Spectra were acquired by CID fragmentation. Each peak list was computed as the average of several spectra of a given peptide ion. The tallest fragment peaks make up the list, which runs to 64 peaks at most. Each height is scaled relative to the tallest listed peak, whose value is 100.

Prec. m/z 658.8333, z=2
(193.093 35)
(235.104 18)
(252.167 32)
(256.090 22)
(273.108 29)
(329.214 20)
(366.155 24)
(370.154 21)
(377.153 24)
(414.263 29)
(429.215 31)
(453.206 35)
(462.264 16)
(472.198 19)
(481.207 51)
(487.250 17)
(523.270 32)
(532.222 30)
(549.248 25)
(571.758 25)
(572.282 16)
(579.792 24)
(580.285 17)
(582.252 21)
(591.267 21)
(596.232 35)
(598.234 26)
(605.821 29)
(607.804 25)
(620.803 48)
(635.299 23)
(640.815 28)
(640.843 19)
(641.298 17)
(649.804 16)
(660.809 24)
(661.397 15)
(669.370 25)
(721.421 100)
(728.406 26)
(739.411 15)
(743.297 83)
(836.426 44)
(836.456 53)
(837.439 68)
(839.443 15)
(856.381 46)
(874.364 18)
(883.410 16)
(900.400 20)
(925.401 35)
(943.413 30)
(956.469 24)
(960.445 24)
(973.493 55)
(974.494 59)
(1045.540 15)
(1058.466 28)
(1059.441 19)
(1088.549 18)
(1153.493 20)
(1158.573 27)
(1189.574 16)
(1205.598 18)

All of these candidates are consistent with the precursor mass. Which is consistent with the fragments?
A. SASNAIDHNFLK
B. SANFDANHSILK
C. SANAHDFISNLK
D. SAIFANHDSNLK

C. Matches (b and y ions) = 2 for A, 2 for B, 10 for C and 6 for D.

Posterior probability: 0.99
What each peak is: b3-NH3 256.090 | a5 453.206 | b5 481.207 | y8(2+) 487.250 | y10(2+) 579.792 | y10(2+) isotope 580.285 | b6 596.232 | y6 721.421 | b7 743.297 | b8 856.381 | b9-H2O 925.401 | b9 943.413 | y8-NH3 956.469 | y8 973.493 | y8 isotope 974.494 | y10 1158.573